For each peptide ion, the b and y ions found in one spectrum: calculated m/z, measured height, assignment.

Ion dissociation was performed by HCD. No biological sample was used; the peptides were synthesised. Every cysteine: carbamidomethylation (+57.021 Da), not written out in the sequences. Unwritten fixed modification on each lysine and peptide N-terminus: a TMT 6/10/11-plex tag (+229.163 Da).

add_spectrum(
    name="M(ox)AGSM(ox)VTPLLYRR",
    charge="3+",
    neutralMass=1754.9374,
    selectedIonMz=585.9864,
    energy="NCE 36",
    peaks=[
    (175.119, 79.98, "y1"),
    (247.645, 2.86, "y3²⁺"),
    (304.187, 2.86, "y4²⁺"),
    (377.206, 8.57, "b1"),
    (409.256, 100.00, "y6²⁺"),
    (448.243, 5.71, "b2"),
    (459.780, 25.71, "y7²⁺"),
    (494.283, 14.28, "y3"),
    (592.296, 22.85, "b4"),
    (607.367, 17.14, "y4"),
    (654.858, 5.71, "y11²⁺"),
    (690.377, 22.85, "y12²⁺"),
    (720.452, 11.43, "y5"),
    (739.332, 31.42, "b5"),
    (791.420, 8.57, "b12²⁺"),
    (817.504, 82.86, "y6"),
    (838.400, 5.71, "b6"),
    (918.552, 14.28, "y7"),
    (939.448, 5.71, "b7"),
    (1017.620, 2.86, "y8")
]
)

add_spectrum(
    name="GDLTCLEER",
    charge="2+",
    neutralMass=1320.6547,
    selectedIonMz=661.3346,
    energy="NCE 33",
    peaks=[
    (175.119, 64.01, "y1"),
    (287.192, 6.00, "b1"),
    (304.162, 100.00, "y2"),
    (402.219, 52.00, "b2"),
    (433.204, 3.00, "y3"),
    (515.303, 12.00, "b3"),
    (546.288, 3.00, "y4"),
    (616.350, 25.00, "b4"),
    (706.319, 3.00, "y5"),
    (776.381, 20.00, "b5"),
    (807.367, 5.00, "y6"),
    (889.465, 12.00, "b6"),
    (920.451, 17.00, "y7"),
    (1018.508, 25.00, "b7"),
    (1035.478, 3.00, "y8"),
    (1147.550, 11.00, "b8")
]
)

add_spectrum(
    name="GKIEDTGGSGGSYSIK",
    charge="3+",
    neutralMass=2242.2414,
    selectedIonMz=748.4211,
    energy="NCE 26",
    peaks=[
    (322.728, 2.00, "b2²⁺"),
    (376.276, 26.00, "y1"),
    (379.270, 4.00, "b3²⁺"),
    (443.792, 14.00, "b4²⁺"),
    (489.360, 12.00, "y2"),
    (501.305, 100.00, "b5²⁺"),
    (551.829, 11.00, "b6²⁺"),
    (571.306, 2.00, "y10²⁺"),
    (576.392, 23.00, "y3"),
    (580.340, 8.00, "b7²⁺"),
    (608.851, 12.00, "b8²⁺"),
    (652.367, 18.99, "b9²⁺"),
    (680.877, 14.00, "b10²⁺"),
    (709.388, 16.00, "b11²⁺"),
    (739.455, 14.00, "y4"),
    (752.904, 27.00, "b12²⁺"),
    (826.487, 9.00, "y5"),
    (834.436, 20.00, "b13²⁺"),
    (877.952, 17.00, "b14²⁺"),
    (883.509, 7.00, "y6"),
    (934.494, 8.00, "b15²⁺"),
    (940.530, 11.00, "y7"),
    (1001.603, 4.00, "b5"),
    (1027.562, 4.00, "y8"),
    (1084.584, 4.00, "y9"),
    (1141.605, 6.00, "y10"),
    (1242.653, 27.00, "y11"),
    (1303.726, 2.00, "b9"),
    (1357.680, 5.00, "y12"),
    (1486.722, 2.00, "y13")
]
)

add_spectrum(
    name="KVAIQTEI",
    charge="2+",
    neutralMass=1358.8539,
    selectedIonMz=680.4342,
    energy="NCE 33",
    peaks=[
    (132.102, 1.00, "y1"),
    (261.145, 1.00, "y2"),
    (362.192, 4.00, "y3"),
    (435.812, 33.01, "b4²⁺"),
    (490.251, 3.00, "y4"),
    (499.842, 77.98, "b5²⁺"),
    (550.366, 52.00, "b6²⁺"),
    (587.428, 8.00, "b1"),
    (614.887, 100.00, "b7²⁺"),
    (686.497, 5.00, "b2"),
    (757.534, 11.00, "b3"),
    (870.618, 12.00, "b4"),
    (998.676, 9.00, "b5"),
    (1099.724, 2.00, "b6")
]
)

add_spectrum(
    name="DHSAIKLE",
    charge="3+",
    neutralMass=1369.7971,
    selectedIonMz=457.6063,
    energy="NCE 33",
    peaks=[
    (148.060, 12.33, "y1"),
    (241.632, 46.59, "b2²⁺"),
    (261.145, 19.18, "y2"),
    (285.148, 100.00, "b3²⁺"),
    (320.666, 79.46, "b4²⁺"),
    (345.197, 26.02, "b1"),
    (377.208, 10.96, "b5²⁺"),
    (482.256, 54.78, "b2"),
    (555.837, 61.64, "b6²⁺"),
    (569.288, 15.07, "b3"),
    (618.402, 91.77, "y3"),
    (640.325, 50.70, "b4"),
    (731.486, 34.25, "y4"),
    (753.409, 4.11, "b5"),
    (802.524, 15.07, "y5"),
    (889.556, 4.11, "y6")
]
)

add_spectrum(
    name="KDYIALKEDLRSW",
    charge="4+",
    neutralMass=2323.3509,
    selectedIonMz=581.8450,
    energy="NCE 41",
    peaks=[
    (205.097, 8.00, "y1"),
    (292.129, 11.00, "y2"),
    (294.218, 5.00, "b1²⁺"),
    (351.731, 100.00, "b2²⁺"),
    (433.263, 27.00, "b3²⁺"),
    (448.230, 3.00, "y3"),
    (489.805, 18.99, "b4²⁺"),
    (507.332, 9.00, "b7³⁺"),
    (525.323, 23.00, "b5²⁺"),
    (550.346, 7.00, "b8³⁺"),
    (561.314, 77.00, "y4"),
    (587.428, 1.00, "b1"),
    (588.689, 89.99, "b9³⁺"),
    (626.383, 9.00, "b10³⁺"),
    (638.367, 2.00, "y8²⁺"),
    (673.885, 6.00, "y9²⁺"),
    (676.341, 5.00, "y5"),
    (702.455, 4.00, "b2"),
    (730.427, 5.00, "y10²⁺"),
    (811.959, 10.00, "y11²⁺"),
    (865.518, 2.00, "b3"),
    (869.472, 2.00, "y12²⁺"),
    (882.529, 1.00, "b9²⁺"),
    (978.602, 2.00, "b4"),
    (1049.640, 2.00, "b5")
]
)

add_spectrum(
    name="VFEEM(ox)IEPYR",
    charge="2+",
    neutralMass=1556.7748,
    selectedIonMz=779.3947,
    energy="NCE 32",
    peaks=[
    (175.119, 34.01, "y1"),
    (329.239, 56.98, "b1"),
    (435.235, 100.00, "y3"),
    (476.307, 16.00, "b2"),
    (564.278, 6.00, "y4"),
    (605.350, 24.00, "b3"),
    (677.362, 7.00, "y5"),
    (734.392, 30.00, "b4"),
    (881.428, 17.00, "b5"),
    (953.440, 10.00, "y7"),
    (994.512, 10.00, "b6"),
    (1123.554, 38.99, "b7"),
    (1229.551, 22.00, "y9")
]
)

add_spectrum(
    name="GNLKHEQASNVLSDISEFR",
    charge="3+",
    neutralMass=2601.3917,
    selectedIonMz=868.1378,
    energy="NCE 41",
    peaks=[
    (175.119, 100.00, "y1"),
    (226.119, 6.00, "y3²⁺"),
    (287.192, 45.00, "b1"),
    (322.187, 89.99, "y2"),
    (326.177, 5.00, "y5²⁺"),
    (401.235, 74.02, "b2"),
    (436.292, 36.01, "b4²⁺"),
    (451.230, 7.00, "y3"),
    (504.821, 25.00, "b5²⁺"),
    (514.319, 32.01, "b3"),
    (538.262, 14.00, "y4"),
    (569.343, 36.01, "b6²⁺"),
    (633.372, 33.01, "b7²⁺"),
    (651.346, 79.00, "y5"),
    (668.891, 17.00, "b8²⁺"),
    (712.407, 6.00, "b9²⁺"),
    (766.373, 11.00, "y6"),
    (769.428, 28.00, "b10²⁺"),
    (818.962, 4.00, "b11²⁺"),
    (853.405, 8.00, "y7"),
    (871.577, 10.00, "b4"),
    (966.489, 14.00, "y8"),
    (1179.600, 7.00, "y10"),
    (1266.632, 6.00, "y11"),
    (1337.670, 7.00, "y12"),
    (1465.728, 4.00, "y13")
]
)

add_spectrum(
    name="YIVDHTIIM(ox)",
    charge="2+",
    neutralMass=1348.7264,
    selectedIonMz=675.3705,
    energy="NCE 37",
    peaks=[
    (166.053, 14.44, "y1"),
    (279.137, 7.78, "y2"),
    (393.234, 6.67, "b1"),
    (429.240, 58.89, "b5²⁺"),
    (479.257, 3.33, "y8²⁺"),
    (479.763, 60.01, "b6²⁺"),
    (506.318, 11.11, "b2"),
    (536.305, 4.44, "b7²⁺"),
    (592.847, 2.22, "b8²⁺"),
    (605.386, 12.22, "b3"),
    (720.413, 100.00, "b4"),
    (857.472, 11.11, "b5"),
    (958.520, 5.55, "b6")
]
)

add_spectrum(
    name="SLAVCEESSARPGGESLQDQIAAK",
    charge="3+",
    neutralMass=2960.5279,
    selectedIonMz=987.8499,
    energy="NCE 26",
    peaks=[
    (376.276, 22.22, "y1"),
    (447.313, 11.11, "y2"),
    (501.323, 11.11, "b3"),
    (518.350, 22.22, "y3"),
    (600.392, 11.11, "b4"),
    (710.359, 22.22, "b11²⁺"),
    (759.493, 44.43, "y5"),
    (771.920, 11.11, "y13²⁺"),
    (880.428, 22.22, "b15²⁺"),
    (972.521, 33.33, "y17²⁺"),
    (1018.508, 11.11, "b7"),
    (1037.042, 11.11, "y18²⁺"),
    (1102.029, 100.00, "b19²⁺"),
    (1166.058, 11.11, "b20²⁺"),
    (1181.579, 22.22, "y20²⁺"),
    (1222.600, 11.11, "b21²⁺"),
    (1231.113, 22.22, "y21²⁺"),
    (1258.118, 11.11, "b22²⁺"),
    (1266.632, 22.22, "y22²⁺"),
    (1293.637, 11.11, "b23²⁺")
]
)